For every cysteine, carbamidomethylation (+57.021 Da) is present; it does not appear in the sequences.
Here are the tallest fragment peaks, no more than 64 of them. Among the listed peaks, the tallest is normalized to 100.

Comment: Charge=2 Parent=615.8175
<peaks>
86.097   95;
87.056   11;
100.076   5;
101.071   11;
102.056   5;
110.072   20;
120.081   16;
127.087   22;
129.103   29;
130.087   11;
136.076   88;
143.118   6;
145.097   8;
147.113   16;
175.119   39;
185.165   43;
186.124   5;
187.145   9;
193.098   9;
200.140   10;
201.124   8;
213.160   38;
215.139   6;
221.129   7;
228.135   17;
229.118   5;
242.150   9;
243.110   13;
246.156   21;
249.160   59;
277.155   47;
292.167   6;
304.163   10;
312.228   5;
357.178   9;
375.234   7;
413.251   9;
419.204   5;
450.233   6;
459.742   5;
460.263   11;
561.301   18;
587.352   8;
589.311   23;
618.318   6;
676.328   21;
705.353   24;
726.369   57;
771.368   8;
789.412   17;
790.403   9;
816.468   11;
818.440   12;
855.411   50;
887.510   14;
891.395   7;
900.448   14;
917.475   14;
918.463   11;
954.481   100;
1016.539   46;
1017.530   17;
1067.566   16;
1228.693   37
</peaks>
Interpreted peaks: imm. L/I (86.10), imm. E (102.06), imm. H (110.07), imm. Y (136.08), y1 (175.12), internal LV-CO (185.17), internal VE-CO (201.12), internal LV (213.16), internal VE (229.12), a2 (249.16), b2 (277.16), y6-H2O 2+ (419.20), y3 (460.26), y4 (589.31), y5 (726.37), b6 (771.37), y6 (855.41), y7 (954.48), y8 (1067.57)
Matches:
1. YLVEHEWVR: 99%
Mods: none; Formula: C58H83N15O15; Precursor mass error: +0.9 ppm; Explained intensity: 55%; Cleavages seen: 7 of 8; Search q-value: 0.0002; Residues whose order the peaks leave open: W7-V8

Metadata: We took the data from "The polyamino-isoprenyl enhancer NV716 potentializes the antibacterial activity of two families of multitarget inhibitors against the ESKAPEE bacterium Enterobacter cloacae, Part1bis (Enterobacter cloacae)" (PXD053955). The sample was prepared from Enterobacter cloacae. Recorded for this sample: strain: ATCC 23355; material: cell lysate; extract: streptavidin enrichment of click-labelled proteins. Enzyme used for proteolysis: trypsin. Spectra were acquired on Q Exactive Plus. Fragment m/z values are singly charged equivalents where a charge could be assigned, and as recorded otherwise.